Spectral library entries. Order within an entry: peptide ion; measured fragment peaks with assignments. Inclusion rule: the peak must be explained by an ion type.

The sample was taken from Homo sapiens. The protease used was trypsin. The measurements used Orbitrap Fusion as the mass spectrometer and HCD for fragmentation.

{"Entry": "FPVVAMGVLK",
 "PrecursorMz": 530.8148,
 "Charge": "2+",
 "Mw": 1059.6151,
 "mz_values": [717.433, 169.134, 120.081, 816.505, 618.364, 197.129, 547.330, 245.128, 913.559, 457.283, 147.113, 129.102, 359.174, 217.133, 260.196, 296.196, 416.287, 130.086],
 "intensity_values": [1.00, 0.51, 0.50, 0.49, 0.48, 0.33, 0.23, 0.21, 0.20, 0.20, 0.19, 0.18, 0.17, 0.17, 0.14, 0.13, 0.11, 0.10],
 "ann": ["y7", "int. PV-CO", "immonium F", "y8", "y6", "int. PV", "y5", "b2", "y9", "y9 2+", "y1", "y1-H2O", "int. VAMG", "a2", "y2", "int. PVV", "y4", "y1-NH3"]}
Confidence in the match: 99%